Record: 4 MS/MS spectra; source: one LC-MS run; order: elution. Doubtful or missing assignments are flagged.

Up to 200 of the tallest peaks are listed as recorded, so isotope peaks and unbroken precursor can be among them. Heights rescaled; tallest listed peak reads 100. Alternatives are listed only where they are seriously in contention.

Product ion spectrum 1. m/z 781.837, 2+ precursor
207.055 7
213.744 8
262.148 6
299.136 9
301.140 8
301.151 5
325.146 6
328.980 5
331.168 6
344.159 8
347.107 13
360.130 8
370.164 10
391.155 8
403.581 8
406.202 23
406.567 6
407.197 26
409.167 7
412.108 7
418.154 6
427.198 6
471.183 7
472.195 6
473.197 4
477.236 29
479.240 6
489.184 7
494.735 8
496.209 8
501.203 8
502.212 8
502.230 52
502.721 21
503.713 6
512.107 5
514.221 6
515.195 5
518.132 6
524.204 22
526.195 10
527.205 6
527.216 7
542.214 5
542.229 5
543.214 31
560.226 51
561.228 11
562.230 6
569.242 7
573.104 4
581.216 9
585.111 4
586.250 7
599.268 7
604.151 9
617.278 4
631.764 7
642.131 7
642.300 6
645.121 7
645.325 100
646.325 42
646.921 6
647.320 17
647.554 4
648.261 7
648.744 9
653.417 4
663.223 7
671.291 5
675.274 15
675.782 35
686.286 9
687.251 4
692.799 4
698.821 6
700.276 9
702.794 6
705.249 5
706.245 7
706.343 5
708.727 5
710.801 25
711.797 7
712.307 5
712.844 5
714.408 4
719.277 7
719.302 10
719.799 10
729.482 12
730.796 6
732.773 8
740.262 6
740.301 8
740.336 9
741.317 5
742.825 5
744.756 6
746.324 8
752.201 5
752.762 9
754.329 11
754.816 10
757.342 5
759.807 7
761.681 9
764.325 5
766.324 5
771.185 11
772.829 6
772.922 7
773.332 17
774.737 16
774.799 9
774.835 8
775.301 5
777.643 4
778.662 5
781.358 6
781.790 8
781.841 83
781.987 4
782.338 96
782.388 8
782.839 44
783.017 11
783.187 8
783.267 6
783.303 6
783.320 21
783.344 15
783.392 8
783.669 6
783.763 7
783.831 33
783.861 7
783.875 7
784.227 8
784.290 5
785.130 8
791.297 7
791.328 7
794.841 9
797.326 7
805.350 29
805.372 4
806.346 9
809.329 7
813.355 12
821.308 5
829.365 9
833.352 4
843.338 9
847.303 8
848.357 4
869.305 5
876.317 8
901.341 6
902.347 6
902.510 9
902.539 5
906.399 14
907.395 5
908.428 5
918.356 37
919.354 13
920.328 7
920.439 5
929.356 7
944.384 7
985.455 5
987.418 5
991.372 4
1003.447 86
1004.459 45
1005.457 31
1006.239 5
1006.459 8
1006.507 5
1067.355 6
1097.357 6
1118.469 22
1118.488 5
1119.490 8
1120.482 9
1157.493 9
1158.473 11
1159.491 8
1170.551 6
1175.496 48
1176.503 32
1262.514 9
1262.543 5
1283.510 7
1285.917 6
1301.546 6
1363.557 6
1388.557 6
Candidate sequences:
  AAASSGDPTC(cam)PAAGSSR (confidence 99%)
Fragment assignments:
mz,ion
262.148,y2
301.151,b4
331.168,y3-H2O
370.164,b5-H2O
406.202,y4
477.236,y5
502.230,y10++
542.214,b7-H2O
560.226,b7
561.228,b7 iso1
562.230,b7 iso2
631.764,y13++
645.325,y7
646.325,y7 iso1
675.274,y14++
710.801,y15++
740.301,b9-H2O
746.324,y16++
772.829,parent-H2O++
773.332,parent-NH3++
781.841,parent++
782.338,parent++ iso1
782.839,parent++ iso2
805.350,y8
906.399,y9
907.395,y9 iso1
918.356,b10
919.354,b10 iso1
985.455,y10-H2O
1003.447,y10
1004.459,y10 iso1
1005.457,y10 iso2
1006.459,y10 iso3
1118.469,y11
1157.493,b13
1158.473,y12-NH3
1175.496,y12
1176.503,y12 iso1
1262.543,y13
1283.510,b15-H2O
1301.546,b15
1388.557,b16

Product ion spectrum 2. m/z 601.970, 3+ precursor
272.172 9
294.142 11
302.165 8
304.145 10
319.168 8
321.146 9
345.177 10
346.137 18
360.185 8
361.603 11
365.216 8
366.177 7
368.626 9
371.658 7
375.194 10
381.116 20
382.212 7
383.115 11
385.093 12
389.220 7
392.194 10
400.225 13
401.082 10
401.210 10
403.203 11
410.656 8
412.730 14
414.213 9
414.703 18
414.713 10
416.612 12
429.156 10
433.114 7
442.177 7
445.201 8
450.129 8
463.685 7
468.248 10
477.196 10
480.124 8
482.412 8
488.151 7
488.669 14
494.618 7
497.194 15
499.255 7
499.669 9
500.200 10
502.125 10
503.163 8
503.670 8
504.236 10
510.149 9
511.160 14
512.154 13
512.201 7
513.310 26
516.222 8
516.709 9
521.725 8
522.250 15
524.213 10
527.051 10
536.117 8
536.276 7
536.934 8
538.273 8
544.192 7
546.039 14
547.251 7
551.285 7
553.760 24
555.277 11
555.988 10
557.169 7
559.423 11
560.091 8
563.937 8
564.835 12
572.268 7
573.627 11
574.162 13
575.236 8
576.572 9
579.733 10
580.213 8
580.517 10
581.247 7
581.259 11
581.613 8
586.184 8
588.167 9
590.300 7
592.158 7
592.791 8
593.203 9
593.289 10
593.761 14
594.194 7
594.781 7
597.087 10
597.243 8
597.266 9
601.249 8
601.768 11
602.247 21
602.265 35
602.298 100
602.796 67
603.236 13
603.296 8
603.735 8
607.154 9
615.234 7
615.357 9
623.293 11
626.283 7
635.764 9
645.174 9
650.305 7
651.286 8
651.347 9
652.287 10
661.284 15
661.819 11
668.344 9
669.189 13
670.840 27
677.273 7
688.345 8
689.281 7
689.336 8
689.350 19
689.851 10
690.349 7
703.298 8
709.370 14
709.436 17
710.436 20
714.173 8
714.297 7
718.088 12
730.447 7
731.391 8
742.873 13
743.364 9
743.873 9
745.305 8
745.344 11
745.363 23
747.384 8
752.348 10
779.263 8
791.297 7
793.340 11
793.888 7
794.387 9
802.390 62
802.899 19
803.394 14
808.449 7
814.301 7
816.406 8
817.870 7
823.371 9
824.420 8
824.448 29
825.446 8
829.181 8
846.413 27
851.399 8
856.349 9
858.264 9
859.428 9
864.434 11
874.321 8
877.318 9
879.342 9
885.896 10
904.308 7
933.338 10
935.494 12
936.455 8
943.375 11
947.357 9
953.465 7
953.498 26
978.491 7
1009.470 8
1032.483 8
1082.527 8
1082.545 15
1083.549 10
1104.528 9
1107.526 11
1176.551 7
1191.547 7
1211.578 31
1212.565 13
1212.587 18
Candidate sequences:
  SITYKEEEDLT(-h2o)LQPR (confidence 80%)
  SITYKEEED(-h2o)LTLQPR (confidence 5%)
Localization is not certain.
Fragment assignments (best match):
mz,ion
272.172,y2
302.165,b3
400.225,y3
412.730,y7++
468.248,y8-H2O++
513.310,y4
516.222,KEEE internal
522.250,TYKE internal
661.819,y11-NH3++
709.436,y6
742.873,y12-H2O++
743.364,y12-NH3++
793.888,y13-NH3++
794.387,y13-NH3++ iso1
802.390,y13++
824.448,y7
825.446,y7 iso1
851.399,b7
935.494,y8-H2O
936.455,y8-NH3
953.498,y8
1082.545,y9
1083.549,y9 iso1
1191.547,b10-NH3
1211.578,y10
1212.587,y10 iso1

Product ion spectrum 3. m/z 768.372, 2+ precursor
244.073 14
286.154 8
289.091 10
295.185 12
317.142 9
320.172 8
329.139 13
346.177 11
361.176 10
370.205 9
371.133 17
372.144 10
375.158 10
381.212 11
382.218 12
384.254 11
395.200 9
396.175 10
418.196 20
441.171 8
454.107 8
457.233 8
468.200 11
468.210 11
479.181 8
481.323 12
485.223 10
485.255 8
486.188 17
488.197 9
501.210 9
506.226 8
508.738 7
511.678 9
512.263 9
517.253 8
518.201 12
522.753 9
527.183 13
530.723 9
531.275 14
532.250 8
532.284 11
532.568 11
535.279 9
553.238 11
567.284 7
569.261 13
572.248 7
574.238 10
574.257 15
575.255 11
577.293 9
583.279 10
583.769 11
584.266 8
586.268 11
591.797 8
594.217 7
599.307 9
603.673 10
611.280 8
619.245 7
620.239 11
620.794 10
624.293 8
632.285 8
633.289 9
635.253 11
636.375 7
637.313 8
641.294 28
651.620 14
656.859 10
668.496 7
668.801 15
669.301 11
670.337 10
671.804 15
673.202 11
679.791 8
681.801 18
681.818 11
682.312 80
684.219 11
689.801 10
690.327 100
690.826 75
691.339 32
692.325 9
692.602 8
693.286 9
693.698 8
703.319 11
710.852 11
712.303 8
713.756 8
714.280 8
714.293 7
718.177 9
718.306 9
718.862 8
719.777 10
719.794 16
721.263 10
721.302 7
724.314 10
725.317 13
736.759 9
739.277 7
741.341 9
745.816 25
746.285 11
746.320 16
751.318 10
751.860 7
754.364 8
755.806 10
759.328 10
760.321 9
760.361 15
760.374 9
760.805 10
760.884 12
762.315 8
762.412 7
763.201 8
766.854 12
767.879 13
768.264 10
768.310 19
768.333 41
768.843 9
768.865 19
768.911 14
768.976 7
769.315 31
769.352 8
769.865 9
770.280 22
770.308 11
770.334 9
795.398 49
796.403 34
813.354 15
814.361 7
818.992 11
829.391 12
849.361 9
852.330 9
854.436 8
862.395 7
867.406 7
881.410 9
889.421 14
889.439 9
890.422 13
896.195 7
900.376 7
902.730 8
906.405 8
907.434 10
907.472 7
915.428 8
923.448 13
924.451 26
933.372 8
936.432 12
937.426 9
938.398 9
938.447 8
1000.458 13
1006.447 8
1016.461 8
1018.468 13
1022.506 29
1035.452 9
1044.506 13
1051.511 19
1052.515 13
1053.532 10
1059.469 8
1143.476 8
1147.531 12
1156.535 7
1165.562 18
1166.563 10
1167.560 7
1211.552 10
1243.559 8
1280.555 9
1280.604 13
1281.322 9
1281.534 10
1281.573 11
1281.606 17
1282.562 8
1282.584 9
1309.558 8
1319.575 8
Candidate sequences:
  GVVN(deam)NQQIDWSFK (confidence 85%)
  GVVNN(deam)QQIDWSFK (confidence 5%)
Localization is not certain.
Fragment assignments (best match):
mz,ion
370.205,QQI internal
381.212,y3
457.233,a5
468.210,b5-NH3
485.223,b5
486.188,N(deam)NQQ internal
517.253,y8-H2O++
567.284,y4
583.279,y9++
632.285,y10-NH3++
681.818,y11-NH3++
682.312,y5
690.327,y11++
690.826,y11++ iso1
724.314,b7-NH3
741.341,b7
795.398,y6
796.403,y6 iso1
854.436,b8
923.448,y7
1051.511,y8
1052.515,y8 iso1
1147.531,y9-H2O
1165.562,y9
1166.563,y9 iso1
1167.560,y9 iso2
1280.604,y10

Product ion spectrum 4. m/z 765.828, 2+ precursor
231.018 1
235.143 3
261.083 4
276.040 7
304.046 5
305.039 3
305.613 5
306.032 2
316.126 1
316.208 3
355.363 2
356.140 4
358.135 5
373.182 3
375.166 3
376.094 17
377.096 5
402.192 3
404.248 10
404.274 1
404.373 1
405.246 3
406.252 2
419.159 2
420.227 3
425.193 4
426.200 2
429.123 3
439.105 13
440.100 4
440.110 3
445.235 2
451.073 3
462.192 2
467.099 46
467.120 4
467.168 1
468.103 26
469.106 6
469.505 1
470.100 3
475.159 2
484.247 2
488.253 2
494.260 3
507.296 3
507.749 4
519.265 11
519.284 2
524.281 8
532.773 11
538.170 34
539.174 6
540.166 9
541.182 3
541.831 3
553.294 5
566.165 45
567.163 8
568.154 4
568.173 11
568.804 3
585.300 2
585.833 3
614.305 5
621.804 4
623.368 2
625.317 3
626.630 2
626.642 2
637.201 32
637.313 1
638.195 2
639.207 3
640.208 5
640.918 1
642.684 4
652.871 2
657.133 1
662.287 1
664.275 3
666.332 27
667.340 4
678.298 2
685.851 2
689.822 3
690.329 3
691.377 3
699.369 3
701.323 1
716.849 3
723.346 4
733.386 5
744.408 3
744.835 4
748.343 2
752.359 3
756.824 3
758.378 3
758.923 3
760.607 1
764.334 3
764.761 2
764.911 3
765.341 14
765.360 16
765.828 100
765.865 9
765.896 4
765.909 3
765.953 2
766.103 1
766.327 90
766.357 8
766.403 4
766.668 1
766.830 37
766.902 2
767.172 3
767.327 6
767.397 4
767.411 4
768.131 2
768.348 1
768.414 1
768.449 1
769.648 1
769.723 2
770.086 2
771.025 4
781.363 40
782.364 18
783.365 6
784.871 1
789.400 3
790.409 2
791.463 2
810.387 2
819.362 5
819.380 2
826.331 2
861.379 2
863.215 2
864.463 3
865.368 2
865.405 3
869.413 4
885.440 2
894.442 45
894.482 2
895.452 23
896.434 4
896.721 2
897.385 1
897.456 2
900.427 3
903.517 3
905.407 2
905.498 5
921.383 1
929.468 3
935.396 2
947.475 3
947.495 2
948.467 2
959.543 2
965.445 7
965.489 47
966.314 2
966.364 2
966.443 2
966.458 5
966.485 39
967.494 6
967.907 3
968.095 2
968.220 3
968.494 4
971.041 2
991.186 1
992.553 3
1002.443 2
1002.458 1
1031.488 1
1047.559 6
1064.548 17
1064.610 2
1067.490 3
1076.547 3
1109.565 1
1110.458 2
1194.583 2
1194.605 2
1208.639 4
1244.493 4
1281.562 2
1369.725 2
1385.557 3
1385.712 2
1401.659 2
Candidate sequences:
  C(pyrocam)C(cam)YVALDFDKEK (confidence 90%)
Fragment assignments:
mz,ion
276.040,a2
404.248,y3
439.105,a3
440.110,a3 iso1
467.099,b3
468.103,b3 iso1
469.106,b3 iso2
519.265,y4
532.773,y9++
538.170,a4
539.174,a4 iso1
566.165,b4
567.163,b4 iso1
614.305,y10++
637.201,b5
666.332,y5
667.340,y5 iso1
756.824,parent-H2O++
765.828,parent++
781.363,y6
782.364,y6 iso1
783.365,y6 iso2
894.442,y7
895.452,y7 iso1
947.475,y8-H2O
965.489,y8
1064.548,y9

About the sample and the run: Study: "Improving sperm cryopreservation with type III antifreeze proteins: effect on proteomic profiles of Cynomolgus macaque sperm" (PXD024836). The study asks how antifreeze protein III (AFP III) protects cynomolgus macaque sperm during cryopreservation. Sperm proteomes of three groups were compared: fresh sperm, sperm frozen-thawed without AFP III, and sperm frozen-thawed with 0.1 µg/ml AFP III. Digested with trypsin. Instrument of acquisition: timsTOF Pro.